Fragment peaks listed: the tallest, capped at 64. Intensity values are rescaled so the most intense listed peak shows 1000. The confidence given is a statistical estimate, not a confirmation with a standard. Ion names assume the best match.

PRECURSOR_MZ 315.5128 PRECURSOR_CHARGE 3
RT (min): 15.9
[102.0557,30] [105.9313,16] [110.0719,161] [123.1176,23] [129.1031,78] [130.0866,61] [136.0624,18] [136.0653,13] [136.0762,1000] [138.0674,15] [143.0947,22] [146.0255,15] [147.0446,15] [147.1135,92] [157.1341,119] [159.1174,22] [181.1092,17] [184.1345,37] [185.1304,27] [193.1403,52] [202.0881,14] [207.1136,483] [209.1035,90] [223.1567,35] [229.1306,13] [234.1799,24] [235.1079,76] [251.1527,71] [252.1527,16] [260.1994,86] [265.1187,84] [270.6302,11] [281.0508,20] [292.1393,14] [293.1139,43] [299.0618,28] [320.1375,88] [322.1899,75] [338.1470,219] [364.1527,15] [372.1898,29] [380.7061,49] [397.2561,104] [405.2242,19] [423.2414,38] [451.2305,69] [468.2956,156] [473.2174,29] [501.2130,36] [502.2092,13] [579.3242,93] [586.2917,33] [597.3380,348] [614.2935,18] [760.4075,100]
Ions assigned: 147.1135 = y1, 260.1994 = y2, 397.2561 = y3, 468.2956 = y4, 597.3380 = y5, 760.4075 = y6, 380.7061 = y6++, 185.1304 = b2, 129.1031 = y1-H2O, 130.0866 = y1-NH3, 579.3242 = y5-H2O, 372.1898 = y6-NH3++, 157.1341 = a2, 181.1092 = internal-AH-CO, 207.1136 = internal-AY-CO, 209.1035 = internal-AH, 223.1567 = internal-HL-CO, 235.1079 = internal-AY, 251.1527 = internal-HL, 265.1187 = internal-YE-CO, 293.1139 = internal-YE, 320.1375 = internal-EAH-H2O, 322.1899 = internal-AHL, 338.1470 = internal-EAH, 364.1527 = internal-AYE, 451.2305 = internal-EAHL, 501.2130 = internal-YEAH, 102.0557 = E immonium, 110.0719 = H immonium, 136.0762 = Y immonium
Best match: LAYEAHLK
Posterior probability: 0.99
Molecular formula: C44H69N11O12
Monoisotopic mass: 943.5127 Da
Precursor error: +4.1 ppm
Intensity explained: 88%
Protein: Large ribosomal subunit protein uL22m (MRPL22, P53881)
Location: 277-284
Taxon: Saccharomyces cerevisiae
Measured neutral mass: 943.517 Da

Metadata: Species sampled: Saccharomyces cerevisiae. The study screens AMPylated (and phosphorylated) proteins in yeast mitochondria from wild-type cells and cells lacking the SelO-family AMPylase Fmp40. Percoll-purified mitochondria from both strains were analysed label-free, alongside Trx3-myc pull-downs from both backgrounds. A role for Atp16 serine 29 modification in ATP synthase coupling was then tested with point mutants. Digest: trypsin. Precursor fragmentation: HCD.